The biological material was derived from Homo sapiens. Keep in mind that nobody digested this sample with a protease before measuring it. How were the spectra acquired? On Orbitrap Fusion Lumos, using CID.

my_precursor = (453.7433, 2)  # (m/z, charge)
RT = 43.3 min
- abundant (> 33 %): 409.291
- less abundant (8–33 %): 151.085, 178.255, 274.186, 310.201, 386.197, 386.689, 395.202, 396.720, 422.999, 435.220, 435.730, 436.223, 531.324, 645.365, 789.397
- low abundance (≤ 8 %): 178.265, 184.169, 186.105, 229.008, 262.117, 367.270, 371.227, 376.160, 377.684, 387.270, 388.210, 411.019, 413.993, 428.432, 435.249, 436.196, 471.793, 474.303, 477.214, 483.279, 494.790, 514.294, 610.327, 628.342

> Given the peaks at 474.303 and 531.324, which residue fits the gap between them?
Delta = 57.021; match: glycine (G) (residue mass 57.021).

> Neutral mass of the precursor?
905.472 Da [(m/z − 1.00728) × 2].

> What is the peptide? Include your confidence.
#1 GGFNGSLRV | 99%

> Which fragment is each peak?
| m/z | ion |
|---|---|
| 262.12 | b3 |
| 274.19 | y2 |
| 376.16 | b4 |
| 386.20 | b8-H2O++ |
| 386.69 | b8-NH3++ |
| 387.27 | y3 |
| 388.21 | y7-NH3++ |
| 395.20 | b8++ |
| 396.72 | y7++ |
| 474.30 | y4 |
| 514.29 | y5-NH3 |
| 531.32 | y5 |
| 628.34 | y6-NH3 |
| 645.37 | y6 |
| 789.40 | b8 |

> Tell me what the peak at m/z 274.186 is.
The signal at m/z 274.186 is annotated y2: the last 2 residues (RV), charge 1+.

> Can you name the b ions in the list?
b3, b4 and b8.

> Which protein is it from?
Kelch-like protein 3 (KLHL3, Q9UH77), residues 353 to 361; it is shared, with other genes numbering 1.

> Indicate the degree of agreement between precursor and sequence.
Taking 453.7432 as the calculated m/z, the error equals +0.1 ppm.